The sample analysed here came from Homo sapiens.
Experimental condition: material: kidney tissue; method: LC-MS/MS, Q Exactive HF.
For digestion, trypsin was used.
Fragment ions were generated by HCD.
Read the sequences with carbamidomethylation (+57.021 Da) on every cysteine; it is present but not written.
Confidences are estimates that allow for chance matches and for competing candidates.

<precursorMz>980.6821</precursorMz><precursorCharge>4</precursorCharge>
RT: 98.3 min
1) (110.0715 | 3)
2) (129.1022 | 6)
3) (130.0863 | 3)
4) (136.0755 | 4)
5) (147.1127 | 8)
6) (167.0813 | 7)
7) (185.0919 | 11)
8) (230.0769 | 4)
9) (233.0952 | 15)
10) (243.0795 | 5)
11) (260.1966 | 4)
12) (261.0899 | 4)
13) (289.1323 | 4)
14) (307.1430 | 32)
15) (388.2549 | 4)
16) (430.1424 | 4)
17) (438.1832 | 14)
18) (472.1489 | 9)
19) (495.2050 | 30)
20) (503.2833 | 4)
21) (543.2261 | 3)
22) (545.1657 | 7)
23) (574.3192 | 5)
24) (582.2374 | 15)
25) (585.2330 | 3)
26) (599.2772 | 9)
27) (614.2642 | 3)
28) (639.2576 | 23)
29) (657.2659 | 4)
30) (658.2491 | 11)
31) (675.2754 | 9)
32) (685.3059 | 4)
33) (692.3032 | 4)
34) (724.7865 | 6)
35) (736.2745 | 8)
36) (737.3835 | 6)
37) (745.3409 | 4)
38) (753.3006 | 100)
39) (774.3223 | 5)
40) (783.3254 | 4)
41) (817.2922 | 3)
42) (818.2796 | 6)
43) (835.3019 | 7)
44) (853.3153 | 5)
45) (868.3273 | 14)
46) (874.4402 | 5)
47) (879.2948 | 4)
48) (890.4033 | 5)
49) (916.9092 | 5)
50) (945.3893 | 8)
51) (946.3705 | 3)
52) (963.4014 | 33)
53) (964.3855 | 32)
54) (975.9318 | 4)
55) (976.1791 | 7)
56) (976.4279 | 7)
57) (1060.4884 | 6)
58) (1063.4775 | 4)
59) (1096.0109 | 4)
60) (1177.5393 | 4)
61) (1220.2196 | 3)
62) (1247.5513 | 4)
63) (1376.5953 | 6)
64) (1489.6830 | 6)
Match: EMGDGLQSAGHHMDVYASSIDDILEDEEHYADQLK picked at isotope +1
Match probability: 0.85
Mods: none
Theoretical neutral mass: 3917.6996 Da
Matched intensity: 29%
Source protein: Sorting nexin-4 (SNX4, O95219)
Residues: 271-305
Taxon: Homo sapiens
Residues whose order the peaks leave open: E1-M2, G3-Q7, S8-V15, S18-I20, D21-I23, D26-E28
Ion assignments:
1) (110.0715 | 3) <immonium H>
2) (129.1022 | 6) <y(1)-H2O>
3) (130.0863 | 3) <y(1)-NH3>
4) (136.0755 | 4) <immonium Y>
5) (147.1127 | 8) <y(1)>
6) (167.0813 | 7) <unassigned>
7) (185.0919 | 11) <unassigned>
8) (230.0769 | 4) <GDG internal>
9) (233.0952 | 15) <a(2)>
10) (243.0795 | 5) <b(2)-H2O>
11) (260.1966 | 4) <y(2)>
12) (261.0899 | 4) <b(2)>
13) (289.1323 | 4) <unassigned>
14) (307.1430 | 32) <unassigned>
15) (388.2549 | 4) <y(3)>
16) (430.1424 | 4) <unassigned>
17) (438.1832 | 14) <unassigned>
18) (472.1489 | 9) <b(5)-H2O>
19) (495.2050 | 30) <unassigned>
20) (503.2833 | 4) <y(4)>
21) (543.2261 | 3) <unassigned>
22) (545.1657 | 7) <unassigned>
23) (574.3192 | 5) <y(5)>
24) (582.2374 | 15) <unassigned>
25) (585.2330 | 3) <b(6)-H2O>
26) (599.2772 | 9) <unassigned>
27) (614.2642 | 3) <unassigned>
28) (639.2576 | 23) <unassigned>
29) (657.2659 | 4) <unassigned>
30) (658.2491 | 11) <unassigned>
31) (675.2754 | 9) <unassigned>
32) (685.3059 | 4) <unassigned>
33) (692.3032 | 4) <unassigned>
34) (724.7865 | 6) <b(14)-H2O++>
35) (736.2745 | 8) <unassigned>
36) (737.3835 | 6) <y(6)>
37) (745.3409 | 4) <y(12)++>
38) (753.3006 | 100) <unassigned>
39) (774.3223 | 5) <b(15)-H2O++>
40) (783.3254 | 4) <b(15)++>
41) (817.2922 | 3) <unassigned>
42) (818.2796 | 6) <unassigned>
43) (835.3019 | 7) <unassigned>
44) (853.3153 | 5) <unassigned>
45) (868.3273 | 14) <unassigned>
46) (874.4402 | 5) <y(7)>
47) (879.2948 | 4) <unassigned>
48) (890.4033 | 5) <unassigned>
49) (916.9092 | 5) <y(15)++>
50) (945.3893 | 8) <unassigned>
51) (946.3705 | 3) <unassigned>
52) (963.4014 | 33) <unassigned>
53) (964.3855 | 32) <unassigned>
54) (975.9318 | 4) <precursor-H2O++++>
55) (976.1791 | 7) <precursor-NH3++++>
56) (976.4279 | 7) <precursor-NH3++++ iso1>
57) (1060.4884 | 6) <y(18)++>
58) (1063.4775 | 4) <y(28)+++>
59) (1096.0109 | 4) <y(19)++>
60) (1177.5393 | 4) <y(20)++>
61) (1220.2196 | 3) <y(33)+++>
62) (1247.5513 | 4) <y(10)>
63) (1376.5953 | 6) <y(11)>
64) (1489.6830 | 6) <y(12)>